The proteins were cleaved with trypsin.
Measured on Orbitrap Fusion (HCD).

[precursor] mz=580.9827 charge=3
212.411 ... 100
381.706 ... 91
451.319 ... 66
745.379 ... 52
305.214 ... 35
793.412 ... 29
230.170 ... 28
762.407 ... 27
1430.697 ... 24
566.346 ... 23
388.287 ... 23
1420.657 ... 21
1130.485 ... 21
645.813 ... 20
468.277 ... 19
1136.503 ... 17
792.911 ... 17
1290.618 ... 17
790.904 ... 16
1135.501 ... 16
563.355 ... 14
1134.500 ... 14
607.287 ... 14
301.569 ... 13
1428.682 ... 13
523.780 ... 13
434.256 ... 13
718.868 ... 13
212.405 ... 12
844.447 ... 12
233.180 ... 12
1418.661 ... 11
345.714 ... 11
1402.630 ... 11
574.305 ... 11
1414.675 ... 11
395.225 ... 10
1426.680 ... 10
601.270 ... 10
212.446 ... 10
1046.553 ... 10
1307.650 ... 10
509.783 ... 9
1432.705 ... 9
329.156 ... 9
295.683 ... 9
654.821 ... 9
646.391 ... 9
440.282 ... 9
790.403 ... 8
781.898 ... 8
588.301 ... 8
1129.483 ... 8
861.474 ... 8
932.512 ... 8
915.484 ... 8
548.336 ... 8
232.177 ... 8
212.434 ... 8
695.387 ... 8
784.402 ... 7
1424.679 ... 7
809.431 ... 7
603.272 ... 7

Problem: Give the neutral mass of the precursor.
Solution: It is 1739.926 Da, since (m/z − 1.00728) × 3 gives that value.

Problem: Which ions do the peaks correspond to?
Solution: 451.319 is y1, 566.346 is y2, 695.387 is y3, 809.431 is y4, 434.256 is b1, 295.683 is b2^2, 762.407 is b4, 381.706 is b4^2, 861.474 is b5, 932.512 is b6, 1046.553 is b7, 523.780 is b7^2, 588.301 is b8^2, 1290.618 is b9, 645.813 is b9^2, 548.336 is y2-18, 745.379 is b4-17, 844.447 is b5-17, 915.484 is b6-17, 329.156 is internal RGD, 305.214 is whole tag

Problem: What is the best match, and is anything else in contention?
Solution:
1. [+304.2071]-ERGDVANEDK[+304.2071]: 99%

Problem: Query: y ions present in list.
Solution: y1, y2, y3 and y4.